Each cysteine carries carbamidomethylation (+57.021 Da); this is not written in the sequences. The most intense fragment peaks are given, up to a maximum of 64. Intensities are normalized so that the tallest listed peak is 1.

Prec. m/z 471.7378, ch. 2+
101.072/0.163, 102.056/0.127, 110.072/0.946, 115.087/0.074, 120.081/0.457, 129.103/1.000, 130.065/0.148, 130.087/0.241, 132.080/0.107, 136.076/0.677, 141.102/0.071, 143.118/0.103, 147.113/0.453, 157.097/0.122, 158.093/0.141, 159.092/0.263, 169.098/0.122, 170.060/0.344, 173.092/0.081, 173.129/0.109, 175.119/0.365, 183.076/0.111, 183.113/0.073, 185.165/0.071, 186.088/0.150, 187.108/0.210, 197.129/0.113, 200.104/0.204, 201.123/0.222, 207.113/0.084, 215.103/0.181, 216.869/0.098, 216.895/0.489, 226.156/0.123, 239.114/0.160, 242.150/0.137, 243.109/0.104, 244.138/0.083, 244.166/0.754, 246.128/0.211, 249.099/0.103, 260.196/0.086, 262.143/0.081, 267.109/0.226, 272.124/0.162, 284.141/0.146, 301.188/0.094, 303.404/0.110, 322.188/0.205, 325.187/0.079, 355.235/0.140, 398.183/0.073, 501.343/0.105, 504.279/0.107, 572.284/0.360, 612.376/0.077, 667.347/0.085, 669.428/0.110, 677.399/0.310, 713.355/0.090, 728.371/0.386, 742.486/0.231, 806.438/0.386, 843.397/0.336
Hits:
#1 VDGVSYFR	99%
Modifications: none; Precursor mass error: +0.4 ppm; Backbone bonds with an ion: 6 of 7; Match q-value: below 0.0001
Assigned peaks:
ion	m/z
imm(Y)	136.08
imm(F)	120.08
y6	728.37
y1	175.12
y4	572.28
y7	843.40
a2	187.11
y2	322.19
b2	215.10
b3	272.12
y1-NH3	158.09

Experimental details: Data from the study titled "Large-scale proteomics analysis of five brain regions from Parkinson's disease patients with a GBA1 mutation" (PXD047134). Sample organism: Homo sapiens. Experimental condition: material: brain tissue; clinical group: idiopathic Parkinson's disease. The digesting enzyme was trypsin. The instrument was Q Exactive HF, and the fragmentation method was HCD.